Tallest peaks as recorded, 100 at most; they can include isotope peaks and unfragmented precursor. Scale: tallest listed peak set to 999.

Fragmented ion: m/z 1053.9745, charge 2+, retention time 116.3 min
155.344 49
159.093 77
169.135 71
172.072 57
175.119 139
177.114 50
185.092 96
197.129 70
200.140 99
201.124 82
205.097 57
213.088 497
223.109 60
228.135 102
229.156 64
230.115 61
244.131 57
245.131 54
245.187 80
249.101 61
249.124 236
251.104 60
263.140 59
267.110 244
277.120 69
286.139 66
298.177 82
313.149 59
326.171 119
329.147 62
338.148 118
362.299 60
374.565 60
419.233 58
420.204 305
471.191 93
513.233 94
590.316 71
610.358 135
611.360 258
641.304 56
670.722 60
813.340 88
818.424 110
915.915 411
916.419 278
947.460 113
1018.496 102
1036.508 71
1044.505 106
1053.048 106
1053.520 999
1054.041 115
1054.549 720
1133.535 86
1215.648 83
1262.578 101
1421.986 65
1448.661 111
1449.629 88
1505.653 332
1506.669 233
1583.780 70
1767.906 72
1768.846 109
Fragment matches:
175.119	y1
228.135	internal LGG
249.124	a2
277.120	b2
286.139	internal DLG
326.171	internal PDL
420.204	y3
471.191	b4-18
590.316	y5
641.304	b6-18
818.424	y7
915.915	y17^2+
916.419	y17^2+ 13C
947.460	y8
1018.496	y9
1133.535	y10
1262.578	y11
1448.661	y13
1505.653	y14
1506.669	y14 13C
Putative peptide: EFPDLGGEEDAELDAVNMR
Estimated confidence: high, 99%
PTMs: none | Chemical formula: C88H135N23O35S | Calculated monoisotopic mass: 2105.9212 Da | Mass error: +6.3 ppm | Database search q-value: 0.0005 | Protein: Septin (NEMVEDRAFT_v1g172695, A7SP25) | Precursor neutral mass: 2105.934 Da | Specificity: one end was not made by the enzyme | Stretches of unproven order: E1-F2, P3-L5, G7-E8, L13-D14, A15-V16, N17-M18

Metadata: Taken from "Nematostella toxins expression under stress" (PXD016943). Sample organism: Nematostella vectensis. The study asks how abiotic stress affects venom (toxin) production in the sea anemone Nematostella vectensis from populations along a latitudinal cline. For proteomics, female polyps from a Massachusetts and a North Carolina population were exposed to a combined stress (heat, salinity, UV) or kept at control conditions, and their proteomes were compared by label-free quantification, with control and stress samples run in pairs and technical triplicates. Experimental condition: material: whole polyps (3 females pooled); strain: North Carolina population; treatment: control (20 °C, normal conditions). Protease: trypsin. For these measurements the instrument was Q Exactive and fragmentation was done by HCD.